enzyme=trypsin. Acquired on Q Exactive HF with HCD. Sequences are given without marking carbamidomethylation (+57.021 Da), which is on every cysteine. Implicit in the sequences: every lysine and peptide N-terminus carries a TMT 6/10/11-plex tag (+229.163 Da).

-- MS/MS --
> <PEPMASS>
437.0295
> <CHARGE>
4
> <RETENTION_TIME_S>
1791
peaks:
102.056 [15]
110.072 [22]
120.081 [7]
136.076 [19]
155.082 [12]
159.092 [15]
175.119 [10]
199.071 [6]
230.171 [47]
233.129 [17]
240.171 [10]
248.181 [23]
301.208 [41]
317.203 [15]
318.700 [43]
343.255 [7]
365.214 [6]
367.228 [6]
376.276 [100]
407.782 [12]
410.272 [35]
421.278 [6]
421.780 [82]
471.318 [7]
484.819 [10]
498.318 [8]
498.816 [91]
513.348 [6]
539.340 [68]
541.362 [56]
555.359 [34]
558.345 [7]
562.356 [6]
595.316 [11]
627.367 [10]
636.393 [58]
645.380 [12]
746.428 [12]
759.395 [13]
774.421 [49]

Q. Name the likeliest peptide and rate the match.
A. SPAKPGIPYK (confident)

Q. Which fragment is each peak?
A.
136.076,imm(Y)
155.082,internal PG
230.171,intact tag
317.203,b1
318.700,y3²⁺
376.276,y1
421.780,b4²⁺
498.816,b6²⁺
539.340,y2
555.359,b7²⁺
636.393,y3

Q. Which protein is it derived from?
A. proton-translocating NAD(P)(+) transhydrogenase (Nnt, A0A8I6A0P0), residues 101 to 110.

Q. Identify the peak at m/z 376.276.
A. m/z 376.276 is identified as y1, representing the last residue (K), charge 1+.